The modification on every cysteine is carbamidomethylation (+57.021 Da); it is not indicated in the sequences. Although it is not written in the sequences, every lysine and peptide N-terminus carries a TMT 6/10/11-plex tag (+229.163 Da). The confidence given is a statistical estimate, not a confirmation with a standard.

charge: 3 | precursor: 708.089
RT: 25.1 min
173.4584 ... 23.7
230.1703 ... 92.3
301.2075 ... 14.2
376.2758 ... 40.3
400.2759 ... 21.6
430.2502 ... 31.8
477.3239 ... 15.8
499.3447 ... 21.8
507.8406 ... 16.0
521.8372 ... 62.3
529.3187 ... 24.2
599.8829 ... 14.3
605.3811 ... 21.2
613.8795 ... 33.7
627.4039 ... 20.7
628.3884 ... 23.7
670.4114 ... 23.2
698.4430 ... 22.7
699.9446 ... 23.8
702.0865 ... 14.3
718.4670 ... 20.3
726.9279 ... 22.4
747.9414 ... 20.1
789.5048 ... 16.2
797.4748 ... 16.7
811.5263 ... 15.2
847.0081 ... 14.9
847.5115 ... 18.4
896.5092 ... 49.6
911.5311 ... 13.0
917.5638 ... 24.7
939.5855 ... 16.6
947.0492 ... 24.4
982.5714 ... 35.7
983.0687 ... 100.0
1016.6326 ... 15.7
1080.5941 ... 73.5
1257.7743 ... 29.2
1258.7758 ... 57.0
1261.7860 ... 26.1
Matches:
* AEVVGKPSPEFFK, confident, 99%
Modified residues: only the fixed ones
Formula: C92[13C]12H163N18[15N]3O25
Theoretical neutral mass: 2121.2443 Da
Intensity explained: 50%
Protein match: Phospholysine phosphohistidine inorganic pyrophosphate phosphatase (LHPP, Q9H008)
Residues: 184-196
Fragment ions: 376.2758 y1 | 670.4114 y3 | 896.5092 y5 | 1080.5941 y7 | 747.9414 y9²⁺ | 797.4748 y10²⁺ | 847.0081 y11²⁺ | 911.5311 y12²⁺ | 301.2075 b1 | 430.2502 b2 | 529.3187 b3 | 628.3884 b4 | 521.8372 b6²⁺ | 613.8795 b8²⁺ | 726.9279 b10²⁺ | 702.0865 p-H2O³⁺ | 230.1703 intact tag | 847.5115 y11²⁺+i
Probable co-eluting peptide: GLVQALQTK (2+, m/z 708.45): 400.2759 b2 | 477.3239 y2 | 499.3447 b3 | 605.3811 y3 | 627.4039 b4 | 698.4430 b5 | 718.4670 y4 | 789.5048 y5 | 811.5263 b6 | 917.5638 y6 | 939.5855 b7 | 1016.6326 y7

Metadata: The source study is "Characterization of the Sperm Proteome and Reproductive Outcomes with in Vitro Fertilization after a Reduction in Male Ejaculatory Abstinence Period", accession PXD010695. The specimen is from Homo sapiens. The protease here was trypsin. Setup: Orbitrap Fusion, HCD.